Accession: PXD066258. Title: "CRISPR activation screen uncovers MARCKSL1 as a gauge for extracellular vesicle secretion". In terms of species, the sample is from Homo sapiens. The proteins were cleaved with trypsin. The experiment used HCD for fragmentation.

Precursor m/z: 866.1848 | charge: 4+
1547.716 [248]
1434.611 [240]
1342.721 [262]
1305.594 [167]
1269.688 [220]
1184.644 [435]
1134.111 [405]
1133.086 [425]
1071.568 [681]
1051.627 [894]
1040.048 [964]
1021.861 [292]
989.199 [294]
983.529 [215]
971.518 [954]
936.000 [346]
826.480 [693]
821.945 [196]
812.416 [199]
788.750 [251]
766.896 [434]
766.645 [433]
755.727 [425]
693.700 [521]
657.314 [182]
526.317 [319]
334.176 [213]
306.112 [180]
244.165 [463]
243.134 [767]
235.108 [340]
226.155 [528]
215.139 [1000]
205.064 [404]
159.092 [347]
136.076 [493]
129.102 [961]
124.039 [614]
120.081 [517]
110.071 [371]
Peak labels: {"1071.57": "y9", "1184.64": "y10 +L", "1342.72": "y12 +SA", "1134.11": "y21++", "1269.69": "y24++ +GLT", "205.06": "b2 +GM(+15.99)", "306.11": "b3 +T", "129.10": "y1-H2O", "120.08": "immonium F", "136.08": "immonium Y"}
Best hit: GM(+15.99)TSESDSIGLTPGEKSELALSALGGC(+57.02)VFYLKK (60%)